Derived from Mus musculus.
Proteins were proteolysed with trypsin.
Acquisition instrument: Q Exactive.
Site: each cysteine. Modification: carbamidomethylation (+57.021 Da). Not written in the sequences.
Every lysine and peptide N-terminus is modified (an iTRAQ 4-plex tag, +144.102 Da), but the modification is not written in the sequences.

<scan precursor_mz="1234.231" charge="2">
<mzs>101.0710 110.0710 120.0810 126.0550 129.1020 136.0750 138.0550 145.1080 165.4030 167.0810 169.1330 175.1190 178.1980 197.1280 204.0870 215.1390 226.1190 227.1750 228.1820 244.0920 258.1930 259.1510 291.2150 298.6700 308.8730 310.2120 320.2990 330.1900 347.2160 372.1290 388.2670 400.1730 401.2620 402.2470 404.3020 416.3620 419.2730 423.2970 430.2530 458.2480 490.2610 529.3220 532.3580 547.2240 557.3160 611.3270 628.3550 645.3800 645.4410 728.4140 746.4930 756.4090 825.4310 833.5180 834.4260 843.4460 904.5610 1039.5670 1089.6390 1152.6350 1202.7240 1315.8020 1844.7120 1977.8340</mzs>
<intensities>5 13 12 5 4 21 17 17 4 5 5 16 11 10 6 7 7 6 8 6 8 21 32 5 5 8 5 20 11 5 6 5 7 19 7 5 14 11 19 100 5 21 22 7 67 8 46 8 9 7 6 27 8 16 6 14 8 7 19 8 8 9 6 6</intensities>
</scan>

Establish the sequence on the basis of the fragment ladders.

The uncharged mass of the precursor at m/z 1234.231 (2+) is 2466.447 Da.

y ions in order from the C-terminus, measured from water plus a proton (19.018):
y1 291.2150: +272.1972 = K(+144.10)
y2 419.2730: +128.0580 = Q
y3 532.3580: +113.0850 = L/I
y4 645.4410: +113.0830 = L/I
y5 746.4930: +101.0520 = T
y6 833.5180: +87.0250 = S
y7 904.5610: +71.0430 = A
y ion 1089.6390: +185.0780 = possibly A + N, or G + Q
y ion 1202.7240: +113.0850 = L/I
y ion 1315.8020: +113.0780 = L/I
Interval from the last y ion to the full peptide (MH+): 1151.65 = a gap of unknown composition

Series: b; read from: N-terminus; start: a proton (1.007):
b1 259.1510: +258.1437 = N with the terminal +144.10
b2 330.1900: +71.0390 = A
b3 458.2480: +128.0580 = Q
b4 557.3160: +99.0680 = V
b5 628.3550: +71.0390 = A
b6 756.4090: +128.0540 = Q
b7 843.4460: +87.0370 = S
b9 1039.5670: +196.1210 = possibly P + V

Given the precursor mass, the b ion at 1039.5670 and the y ion at 1315.8020 break bonds that are 113.09 apart: L/I

Putting the steps together: NAQVAQS(196.1210 Da)LLL(185.0780 Da)ASTLLQK. This is not a full sequence. Leu and Ile weigh the same, so both are written L.

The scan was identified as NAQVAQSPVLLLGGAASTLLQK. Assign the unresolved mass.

PV weighs 196.121, for the gap of 196.1210.
GGA weighs 185.080, for the gap of 185.0780.
The whole peptide comes to 2466.441 Da, against 2466.447 measured.

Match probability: 99%
Fragment annotation:
m/z 291.2150: y1
m/z 419.2730: y2
m/z 532.3580: y3
m/z 645.4410: y4
m/z 746.4930: y5
m/z 833.5180: y6
m/z 904.5610: y7
m/z 1089.6390: y10
m/z 1202.7240: y11
m/z 1315.8020: y12
m/z 259.1510: b1
m/z 330.1900: b2
m/z 458.2480: b3
m/z 557.3160: b4
m/z 628.3550: b5
m/z 756.4090: b6
m/z 843.4460: b7
m/z 1039.5670: b9
m/z 401.2620: y2-H2O
m/z 402.2470: y2-NH3
m/z 611.3270: b5-NH3
m/z 825.4310: b7-H2O
m/z 430.2530: a3
m/z 529.3220: a4
m/z 728.4140: a6
m/z 169.1330: int(PV-CO)
m/z 197.1280: int(PV)
m/z 215.1390: int(TL)
m/z 227.1750: int(LL)
m/z 310.2120: int(PVL)
m/z 423.2970: int(PVLL)
m/z 101.0710: imm. Q
m/z 145.1080: intact tag